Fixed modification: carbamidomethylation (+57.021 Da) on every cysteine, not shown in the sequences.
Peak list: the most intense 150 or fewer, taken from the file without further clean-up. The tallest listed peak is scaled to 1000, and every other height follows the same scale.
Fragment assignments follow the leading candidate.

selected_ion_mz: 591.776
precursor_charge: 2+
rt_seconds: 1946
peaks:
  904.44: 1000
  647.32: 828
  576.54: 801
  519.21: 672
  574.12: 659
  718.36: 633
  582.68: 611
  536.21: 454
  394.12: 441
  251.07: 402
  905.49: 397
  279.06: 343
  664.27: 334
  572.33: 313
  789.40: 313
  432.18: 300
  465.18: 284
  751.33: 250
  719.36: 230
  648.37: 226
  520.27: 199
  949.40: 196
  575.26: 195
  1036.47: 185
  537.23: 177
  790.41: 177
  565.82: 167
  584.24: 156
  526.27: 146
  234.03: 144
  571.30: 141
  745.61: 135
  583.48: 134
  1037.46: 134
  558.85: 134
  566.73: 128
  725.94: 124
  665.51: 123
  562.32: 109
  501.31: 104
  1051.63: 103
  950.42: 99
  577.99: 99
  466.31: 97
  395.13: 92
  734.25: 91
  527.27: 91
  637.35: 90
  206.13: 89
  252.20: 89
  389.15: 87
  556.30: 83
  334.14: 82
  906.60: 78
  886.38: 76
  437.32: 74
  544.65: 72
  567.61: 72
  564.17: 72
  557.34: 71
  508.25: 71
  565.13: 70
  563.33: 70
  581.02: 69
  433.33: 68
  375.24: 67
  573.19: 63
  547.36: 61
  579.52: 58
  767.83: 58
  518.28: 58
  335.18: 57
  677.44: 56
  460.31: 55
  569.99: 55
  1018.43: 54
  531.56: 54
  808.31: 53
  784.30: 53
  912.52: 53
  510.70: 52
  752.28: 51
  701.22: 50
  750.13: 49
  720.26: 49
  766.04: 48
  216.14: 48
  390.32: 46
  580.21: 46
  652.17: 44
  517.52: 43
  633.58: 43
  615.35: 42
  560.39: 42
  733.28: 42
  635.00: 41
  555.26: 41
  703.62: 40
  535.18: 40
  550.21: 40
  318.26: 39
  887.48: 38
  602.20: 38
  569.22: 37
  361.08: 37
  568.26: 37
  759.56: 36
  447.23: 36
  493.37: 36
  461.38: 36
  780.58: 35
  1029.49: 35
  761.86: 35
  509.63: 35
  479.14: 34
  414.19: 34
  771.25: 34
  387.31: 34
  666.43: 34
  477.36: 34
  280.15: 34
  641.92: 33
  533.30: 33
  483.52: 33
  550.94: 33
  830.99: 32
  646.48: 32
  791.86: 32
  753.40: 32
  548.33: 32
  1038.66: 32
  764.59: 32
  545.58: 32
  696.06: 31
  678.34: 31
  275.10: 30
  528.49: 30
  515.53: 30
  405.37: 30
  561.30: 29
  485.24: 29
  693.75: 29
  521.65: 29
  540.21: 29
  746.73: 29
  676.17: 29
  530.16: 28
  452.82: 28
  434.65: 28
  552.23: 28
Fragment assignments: 234.03 -> y2, 335.18 -> y3, 432.18 -> y4, 519.21 -> y5, 647.32 -> y6, 718.36 -> y7, 789.40 -> y8, 904.44 -> y9, 1051.63 -> y10, 526.27 -> y10++, 279.06 -> b2, 394.12 -> b3, 465.18 -> b4, 536.21 -> b5, 664.27 -> b6, 751.33 -> b7, 949.40 -> b9, 1036.47 -> b10, 414.19 -> y4-H2O, 886.38 -> y9-H2O, 447.23 -> b4-H2O, 733.28 -> b7-H2O, 734.25 -> b7-NH3, 1018.43 -> b10-H2O, 251.07 -> a2, 582.68 -> precursor-H2O++, 395.13 -> b3 isotope, 433.33 -> y4 isotope, 466.31 -> b4 isotope, 520.27 -> y5 isotope, 537.23 -> b5 isotope, 648.37 -> y6 isotope, 719.36 -> y7 isotope, 752.28 -> b7 isotope, 790.41 -> y8 isotope, 905.49 -> y9 isotope, 950.42 -> b9 isotope, 1037.46 -> b10 isotope
Assignment: MFDAAKSPTSQ
Est. probability: 0.99
Not ruled out: n/a
Theoretical neutral mass: 1181.5387 Da; Bond coverage: 10 of 10; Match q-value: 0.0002; From protein: Troponin I, slow skeletal muscle (Tnni1, Q9WUZ5); Taxon: Mus musculus; Observed mass: 1181.537 Da; Residues whose order the peaks leave open: none

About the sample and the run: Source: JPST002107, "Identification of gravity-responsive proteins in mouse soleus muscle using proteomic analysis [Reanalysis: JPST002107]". Material from Mus musculus was analysed. For digestion, trypsin was used. Fragmentation was carried out by CID, with LTQ Orbitrap Elite as the instrument. The fragment scans are low resolution (about ±0.5 m/z).